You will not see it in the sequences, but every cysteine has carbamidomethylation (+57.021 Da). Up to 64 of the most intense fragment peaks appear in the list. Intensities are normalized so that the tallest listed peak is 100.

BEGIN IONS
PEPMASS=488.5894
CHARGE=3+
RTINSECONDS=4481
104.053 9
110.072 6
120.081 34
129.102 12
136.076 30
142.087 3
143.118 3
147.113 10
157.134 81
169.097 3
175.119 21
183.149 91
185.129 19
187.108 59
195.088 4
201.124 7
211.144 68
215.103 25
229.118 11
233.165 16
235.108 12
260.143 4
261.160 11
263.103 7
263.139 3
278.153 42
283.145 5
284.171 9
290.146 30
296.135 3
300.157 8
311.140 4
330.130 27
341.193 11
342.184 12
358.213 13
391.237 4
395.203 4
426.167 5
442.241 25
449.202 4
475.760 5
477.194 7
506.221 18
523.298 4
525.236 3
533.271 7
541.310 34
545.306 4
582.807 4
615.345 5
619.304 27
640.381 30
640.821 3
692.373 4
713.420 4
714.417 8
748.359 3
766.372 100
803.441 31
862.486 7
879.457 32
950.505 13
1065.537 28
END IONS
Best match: ALDVDFYVVTGHK (99%)
PTMs: none; Formula: C68H102N16O20; Intensity explained: 39%; Cleavages seen: 11 of 12; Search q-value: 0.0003; Neutral mass: 1462.746 Da
Interpreted peaks: 110.072 immonium H, 120.081 immonium F, 129.102 y1-H2O, 136.076 immonium Y, 147.113 y1, 157.134 a2, 185.129 b2, 284.171 y2, 296.135 int. TGH, 300.157 b3, 330.130 int. DVD, 341.193 y3, 395.203 int. VTGH, 426.167 int. DFY, 442.241 y4, 475.760 y8++, 523.298 y5-H2O, 525.236 int. VDFY, 533.271 y9++, 541.310 y5, 582.807 y10++, 640.381 y6, 803.441 y7, 950.505 y8, 1065.537 y9

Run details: Taxonomy: Methylocystis hydrogenophila. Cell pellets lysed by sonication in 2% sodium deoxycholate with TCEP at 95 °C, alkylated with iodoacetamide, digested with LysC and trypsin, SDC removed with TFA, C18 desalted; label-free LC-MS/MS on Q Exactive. Recorded for this sample: strain: SC2; material: cells. Protease used: trypsin. The instrument in this experiment was Q Exactive.